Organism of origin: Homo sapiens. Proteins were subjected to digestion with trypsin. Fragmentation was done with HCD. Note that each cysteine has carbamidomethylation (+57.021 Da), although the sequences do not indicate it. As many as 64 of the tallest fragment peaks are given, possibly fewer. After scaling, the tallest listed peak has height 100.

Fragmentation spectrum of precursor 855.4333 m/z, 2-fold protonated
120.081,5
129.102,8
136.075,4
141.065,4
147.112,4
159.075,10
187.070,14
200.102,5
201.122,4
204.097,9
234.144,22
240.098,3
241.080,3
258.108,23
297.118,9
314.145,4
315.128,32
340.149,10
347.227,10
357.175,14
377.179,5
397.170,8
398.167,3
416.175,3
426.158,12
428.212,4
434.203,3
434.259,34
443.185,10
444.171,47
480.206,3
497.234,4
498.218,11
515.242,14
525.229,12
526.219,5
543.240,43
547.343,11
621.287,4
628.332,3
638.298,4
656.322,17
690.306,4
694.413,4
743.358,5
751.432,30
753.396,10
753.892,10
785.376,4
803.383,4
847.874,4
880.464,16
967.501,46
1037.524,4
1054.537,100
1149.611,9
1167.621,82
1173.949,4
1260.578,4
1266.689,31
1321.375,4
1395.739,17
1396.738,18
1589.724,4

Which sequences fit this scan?
N[+0.9840]AQEVLSSEGFLSLSK
Confidence in the match: 0.99

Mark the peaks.
1054.54 y(10) | 1167.62 y(11) | 444.17 b(4) | 967.50 y(9) | 543.24 b(5) | 434.26 y(4) | 315.13 b(3) | 1266.69 y(12) | 751.43 y(7) | 258.11 int QE | 234.14 y(2) | 1396.74 y(13) M+1 | 1395.74 y(13) | 656.32 b(6) | 880.46 y(8) | 187.07 b(2) | 357.18 int QEV | 515.24 a(5) | 426.16 b(4)-H2O | 525.23 b(5)-H2O | 547.34 y(5) | 159.08 a(2) | 753.89 y(14)-NH3²⁺ | 347.23 y(3) | 753.40 y(14)-H2O²⁺ | 297.12 b(3)-H2O | 1149.61 y(11)-H2O | 129.10 y(1)-H2O | 743.36 b(7) | 120.08 immonium F | 200.10 int AQ | 526.22 b(5)-NH3 | 201.12 int LS | 428.21 int AQEV | 147.11 y(1) | 694.41 y(6) | 416.18 a(4) | 628.33 a(6) | 240.10 int QE-H2O

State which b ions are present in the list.
b2, b3, b4, b5, b6 and b7.

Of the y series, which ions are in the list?
y1, y2, y3, y4, y5, y6, y7, y8, y9, y10, y11, y12 and y13.